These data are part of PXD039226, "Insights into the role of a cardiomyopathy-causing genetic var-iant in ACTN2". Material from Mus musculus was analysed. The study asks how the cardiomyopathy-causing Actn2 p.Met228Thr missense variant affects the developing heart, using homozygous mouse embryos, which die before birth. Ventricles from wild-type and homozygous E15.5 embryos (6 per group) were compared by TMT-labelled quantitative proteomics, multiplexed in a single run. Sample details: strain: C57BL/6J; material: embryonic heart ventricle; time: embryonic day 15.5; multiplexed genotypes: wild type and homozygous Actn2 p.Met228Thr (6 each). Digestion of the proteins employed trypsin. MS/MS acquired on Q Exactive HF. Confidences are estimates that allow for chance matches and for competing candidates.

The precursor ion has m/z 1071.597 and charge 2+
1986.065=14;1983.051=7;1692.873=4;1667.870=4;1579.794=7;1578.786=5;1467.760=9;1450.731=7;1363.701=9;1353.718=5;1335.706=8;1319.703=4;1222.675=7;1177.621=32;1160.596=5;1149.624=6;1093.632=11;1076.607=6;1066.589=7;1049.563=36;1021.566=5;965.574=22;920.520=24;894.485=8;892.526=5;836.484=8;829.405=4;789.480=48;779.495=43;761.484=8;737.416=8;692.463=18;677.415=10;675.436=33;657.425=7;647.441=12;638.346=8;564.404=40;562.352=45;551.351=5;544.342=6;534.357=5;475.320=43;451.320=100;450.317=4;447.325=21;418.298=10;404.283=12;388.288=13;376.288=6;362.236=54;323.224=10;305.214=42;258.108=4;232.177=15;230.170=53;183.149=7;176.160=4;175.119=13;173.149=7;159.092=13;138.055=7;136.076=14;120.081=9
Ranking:
1. (+304.21)-GISLNMEQWSQLK(+304.21) (prob. 0.99)
Molecular formula: C83[13C]14H158N20[15N]4O27S; Share of listed intensity explained: 73%; Backbone bonds with an ion: 12 of 12; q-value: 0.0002; Organism: Mus musculus; Neutral mass: 2141.179 Da
Peak labels:
  159.092 immonium W
  258.108 int EQ
  305.214 intact tag
  362.236 b1
  447.325 a2
  451.320 y1
  475.320 b2
  534.357 a3
  544.342 b3-H2O
  562.352 b3
  564.404 y2
  647.441 a4
  657.425 b4-H2O
  675.436 b4
  692.463 y3
  761.484 y4-H2O
  779.495 y4
  789.480 b5
  892.526 a6
  920.520 b6
  965.574 y5
  1021.566 a7
  1049.563 b7
  1076.607 y6-NH3
  1093.632 y6
  1149.624 a8
  1160.596 b8-NH3
  1177.621 b8
  1222.675 y7
  1335.706 y8-H2O
  1353.718 y8
  1363.701 b9
  1450.731 b10
  1467.760 y9
  1578.786 b11
  1579.794 b11 isotope
  1667.870 y11